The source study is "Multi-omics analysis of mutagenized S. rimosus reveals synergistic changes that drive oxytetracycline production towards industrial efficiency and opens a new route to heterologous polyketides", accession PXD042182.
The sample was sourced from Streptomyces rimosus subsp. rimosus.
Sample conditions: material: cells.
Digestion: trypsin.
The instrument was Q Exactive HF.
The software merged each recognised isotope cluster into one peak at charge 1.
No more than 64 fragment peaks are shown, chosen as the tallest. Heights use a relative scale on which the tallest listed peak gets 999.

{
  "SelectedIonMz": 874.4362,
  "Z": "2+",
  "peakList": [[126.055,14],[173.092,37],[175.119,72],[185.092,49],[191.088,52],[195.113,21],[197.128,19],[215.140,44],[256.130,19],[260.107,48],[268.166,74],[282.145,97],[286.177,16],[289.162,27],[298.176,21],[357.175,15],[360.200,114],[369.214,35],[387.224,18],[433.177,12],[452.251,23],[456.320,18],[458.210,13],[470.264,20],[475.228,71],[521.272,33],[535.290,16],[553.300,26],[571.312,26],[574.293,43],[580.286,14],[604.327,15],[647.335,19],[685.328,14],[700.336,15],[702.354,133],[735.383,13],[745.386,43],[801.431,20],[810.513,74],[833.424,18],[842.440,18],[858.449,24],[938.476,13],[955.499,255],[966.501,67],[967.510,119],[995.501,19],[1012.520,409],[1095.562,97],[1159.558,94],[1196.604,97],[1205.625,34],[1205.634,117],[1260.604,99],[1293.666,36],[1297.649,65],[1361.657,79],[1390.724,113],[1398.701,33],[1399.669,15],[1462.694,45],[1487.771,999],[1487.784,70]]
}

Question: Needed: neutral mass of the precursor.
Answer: 1746.858 Da, calculated as (m/z − 1.00728) × 2.

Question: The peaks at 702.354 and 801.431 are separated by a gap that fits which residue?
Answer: The two peaks differ by 99.077; this matches valine (V), residue mass 99.068.

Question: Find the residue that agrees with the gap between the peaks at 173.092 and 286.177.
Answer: A difference of 113.085 is observed; it matches leucine or isoleucine (L/I), residue mass 113.084.

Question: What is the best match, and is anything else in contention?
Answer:
1) ATITTTM[+15.9949]GPGVQVDANR [0.99]

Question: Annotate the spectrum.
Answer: 173.092: b2 | 175.119: y1 | 197.128: int. TI-H2O | 215.140: int. TI | 268.166: b3-H2O | 286.177: b3 | 289.162: y2 | 360.200: y3 | 369.214: b4-H2O | 387.224: b4 | 470.264: b5-H2O | 475.228: y4 | 571.312: b6-H2O | 574.293: y5 | 580.286: y11^2 | 685.328: y6-NH3 | 702.354: y6 | 801.431: y7 | 842.440: prec-CH4SO^2 | 858.449: y8 | 938.476: y9-NH3 | 955.499: y9 | 995.501: y10-NH3 | 1012.520: y10 | 1095.562: y11-CH4SO | 1159.558: y11 | 1196.604: y12-CH4SO | 1260.604: y12 | 1297.649: y13-CH4SO | 1361.657: y13 | 1398.701: y14-CH4SO | 1462.694: y14